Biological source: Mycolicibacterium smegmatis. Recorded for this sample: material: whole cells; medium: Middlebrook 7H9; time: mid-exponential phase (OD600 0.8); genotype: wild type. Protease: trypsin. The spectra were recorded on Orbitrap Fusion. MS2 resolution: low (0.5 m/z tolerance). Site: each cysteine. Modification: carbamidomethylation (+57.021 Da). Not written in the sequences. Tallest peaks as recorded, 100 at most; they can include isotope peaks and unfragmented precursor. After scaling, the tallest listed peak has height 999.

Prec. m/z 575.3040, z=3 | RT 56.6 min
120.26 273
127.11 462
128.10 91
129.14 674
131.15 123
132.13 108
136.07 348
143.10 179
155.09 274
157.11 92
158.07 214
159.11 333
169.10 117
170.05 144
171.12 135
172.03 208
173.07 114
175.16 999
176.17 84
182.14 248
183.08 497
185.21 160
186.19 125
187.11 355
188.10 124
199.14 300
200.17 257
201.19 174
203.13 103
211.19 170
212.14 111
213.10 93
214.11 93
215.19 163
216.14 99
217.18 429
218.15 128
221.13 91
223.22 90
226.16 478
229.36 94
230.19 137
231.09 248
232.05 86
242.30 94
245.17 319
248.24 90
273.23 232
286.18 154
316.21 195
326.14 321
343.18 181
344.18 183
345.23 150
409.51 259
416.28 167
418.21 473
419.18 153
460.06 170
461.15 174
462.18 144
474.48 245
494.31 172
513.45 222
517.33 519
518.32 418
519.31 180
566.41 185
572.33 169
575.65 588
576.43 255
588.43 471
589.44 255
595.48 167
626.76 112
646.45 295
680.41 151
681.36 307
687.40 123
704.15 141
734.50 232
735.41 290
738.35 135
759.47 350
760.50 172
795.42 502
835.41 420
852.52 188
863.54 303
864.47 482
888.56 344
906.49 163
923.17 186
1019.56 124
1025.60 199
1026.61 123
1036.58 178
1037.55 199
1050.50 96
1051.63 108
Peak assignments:
y1: 175.16
y3: 416.28
y4: 517.33
y5: 646.45
y6: 759.47
y7: 888.56
y8: 1025.60
y8^2: 513.45
y1-H2O: 157.11
b6-H2O: 681.36
y2-NH3 or b5^2: 286.18
y6 13C: 760.50
y8 13C: 1026.61
Candidates, best first:
1) QVTEIQHELETLQR [0.95]
PTMs: none | Elemental formula: C73H122N22O26 | Calculated mass: 1722.8901 Da | Error: +0.1 ppm | Intensity explained: 17% | Backbone bonds with an ion: 7 of 13 | Source protein: Uncharacterized protein (MSMEG_4306, A0R095) | Organism: Mycolicibacterium smegmatis | Order taken from the database: Q1-Q6, L12-Q13